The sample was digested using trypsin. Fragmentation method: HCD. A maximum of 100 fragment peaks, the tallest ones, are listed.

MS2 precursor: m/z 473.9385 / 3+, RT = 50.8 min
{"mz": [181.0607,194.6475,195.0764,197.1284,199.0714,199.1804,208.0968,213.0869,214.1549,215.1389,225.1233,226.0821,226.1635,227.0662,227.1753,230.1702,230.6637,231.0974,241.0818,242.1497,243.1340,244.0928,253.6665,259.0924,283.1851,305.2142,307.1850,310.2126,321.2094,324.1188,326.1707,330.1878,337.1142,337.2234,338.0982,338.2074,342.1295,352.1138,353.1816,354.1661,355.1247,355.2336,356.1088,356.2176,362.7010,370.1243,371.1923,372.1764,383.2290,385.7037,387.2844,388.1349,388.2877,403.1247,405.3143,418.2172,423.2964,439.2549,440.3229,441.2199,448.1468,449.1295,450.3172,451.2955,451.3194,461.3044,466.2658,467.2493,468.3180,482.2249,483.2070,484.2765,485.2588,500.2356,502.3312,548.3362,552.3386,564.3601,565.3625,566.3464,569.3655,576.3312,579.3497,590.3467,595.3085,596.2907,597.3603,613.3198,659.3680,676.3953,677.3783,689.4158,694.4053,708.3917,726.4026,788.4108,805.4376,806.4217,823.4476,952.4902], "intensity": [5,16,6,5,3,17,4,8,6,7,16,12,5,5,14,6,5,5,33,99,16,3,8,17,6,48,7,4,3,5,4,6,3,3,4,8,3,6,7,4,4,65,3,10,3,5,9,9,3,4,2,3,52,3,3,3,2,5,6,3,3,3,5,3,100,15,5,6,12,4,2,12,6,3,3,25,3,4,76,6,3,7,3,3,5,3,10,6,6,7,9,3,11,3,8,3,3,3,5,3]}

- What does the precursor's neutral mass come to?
  Neutral mass: 1418.794 Da; formula: (m/z − 1.00728) × 3.

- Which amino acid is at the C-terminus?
  K = lysine.

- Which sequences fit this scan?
  LQLLEEENK(tmtpro)
Confidence in the match: 99%
Competing matches: nothing close

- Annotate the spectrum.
  y1 451.3194
b2 242.1497
y2 565.3625
b3 355.2336
whole tag 305.2142
internal-EE-H2O 241.0818
y2-NH3 548.3362
internal-EE 259.0924
internal-LL-CO 199.1804
b2-NH3 225.1233
internal-LE 243.1340
internal-LL 227.1753
b4 468.3180
internal-EN-H2O 226.0821
internal-QLLE 484.2765
y3 694.4053
internal-LLE 356.2176
b5 597.3603
y3-NH3 677.3783
internal-LEE 372.1764
b6 726.4026
b3-NH3 338.2074
y3-H2O 676.3953
internal-LE-CO 215.1389
y2^2+ 283.1851
a2 214.1549
a4 440.3229
internal-LLEE 485.2588
internal-EE-CO 231.0974
y4 823.4476
internal-EEE-H2O 370.1243
y1^2+ 226.1635
internal-LEE-H2O 354.1661
internal-EN 244.0928
a5 569.3655
internal-EEE 388.1349
b5-H2O 579.3497
y4-NH3 806.4217
y5 952.4902
b4-NH3 451.2955
y4-H2O 805.4376
b6-H2O 708.3917
b3-H2O 337.2234

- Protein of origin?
  Mitochondrial fission factor (Mff, Q6PCP5), residues 256 to 264.

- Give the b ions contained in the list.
  b2, b3, b4, b5 and b6.